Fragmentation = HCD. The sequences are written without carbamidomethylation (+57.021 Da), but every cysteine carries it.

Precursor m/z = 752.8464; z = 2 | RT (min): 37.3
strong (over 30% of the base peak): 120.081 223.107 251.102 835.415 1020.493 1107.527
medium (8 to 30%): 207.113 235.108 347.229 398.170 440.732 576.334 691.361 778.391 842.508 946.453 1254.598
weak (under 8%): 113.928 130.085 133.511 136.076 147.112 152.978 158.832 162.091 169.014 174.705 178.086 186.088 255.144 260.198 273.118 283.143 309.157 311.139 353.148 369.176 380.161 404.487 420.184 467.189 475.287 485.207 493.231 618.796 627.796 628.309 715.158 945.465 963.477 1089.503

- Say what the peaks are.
  y1 147.11, y2 260.20, y3 347.23, y5 475.29, y6 576.33, y7 691.36, y8 778.39, y9 835.42, y10 963.48, y11 1020.49, y12 1107.53, y13 1254.60, y13^2+ 627.80, b2 251.10, b3 398.17, b4 485.21, y1-NH3 130.09, y10-H2O 945.47, y10-NH3 946.45, y12-H2O 1089.50, y13-H2O^2+ 618.80, b3-H2O 380.16, b4-H2O 467.19, a2 223.11, int(GQ) 186.09, int(FS-CO) 207.11, int(FS) 235.11, int(SGQ) 273.12, int(YF-CO) 283.14, int(YF) 311.14, int(FSGQ) 420.18, imm F 120.08, imm Y 136.08

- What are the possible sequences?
  SYFSGQGSDTGASLK 0.99